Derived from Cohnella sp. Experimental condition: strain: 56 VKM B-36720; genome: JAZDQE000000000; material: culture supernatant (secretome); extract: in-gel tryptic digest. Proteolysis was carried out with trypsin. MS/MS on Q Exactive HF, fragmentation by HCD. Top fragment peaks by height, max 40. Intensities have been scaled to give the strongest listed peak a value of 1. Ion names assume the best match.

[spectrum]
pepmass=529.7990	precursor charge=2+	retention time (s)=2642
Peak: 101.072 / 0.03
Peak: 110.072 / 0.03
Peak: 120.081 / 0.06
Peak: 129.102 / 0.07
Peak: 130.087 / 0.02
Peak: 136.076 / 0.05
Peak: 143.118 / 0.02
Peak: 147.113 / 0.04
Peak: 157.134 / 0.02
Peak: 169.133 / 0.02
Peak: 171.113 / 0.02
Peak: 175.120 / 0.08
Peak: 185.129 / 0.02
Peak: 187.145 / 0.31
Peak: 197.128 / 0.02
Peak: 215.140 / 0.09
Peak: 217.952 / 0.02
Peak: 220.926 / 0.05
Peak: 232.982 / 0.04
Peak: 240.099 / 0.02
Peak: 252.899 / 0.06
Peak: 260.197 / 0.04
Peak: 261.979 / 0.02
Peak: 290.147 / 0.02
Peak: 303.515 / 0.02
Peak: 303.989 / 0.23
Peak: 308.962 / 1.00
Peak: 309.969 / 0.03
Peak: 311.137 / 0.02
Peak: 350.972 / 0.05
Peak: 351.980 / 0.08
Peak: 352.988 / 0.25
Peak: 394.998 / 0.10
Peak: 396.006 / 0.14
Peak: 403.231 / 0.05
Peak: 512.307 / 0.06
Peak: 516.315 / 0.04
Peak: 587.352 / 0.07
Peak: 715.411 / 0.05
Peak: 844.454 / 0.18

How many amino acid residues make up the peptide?
It contains 9 residues.

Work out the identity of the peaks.
y1 175.120, y2 290.147, y3 403.231, y4 516.315, y5 587.352, y6 715.411, y7 844.454, b2 215.140, b2-18 197.128, a2 187.145, imm(Q) 101.072

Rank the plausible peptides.
TIEQAIIDR
Conf.: 0.99
Alternatives: -

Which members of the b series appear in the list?
b2.

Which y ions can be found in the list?
y1, y2, y3, y4, y5, y6 and y7.

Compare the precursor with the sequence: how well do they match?
The error is +6.3 ppm, given a calculated m/z of 529.7957.

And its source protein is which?
Glutamate synthase subunit beta (KB449_12025, A0ABT6THD1, Cohnella hashimotonis), residues 127 to 135.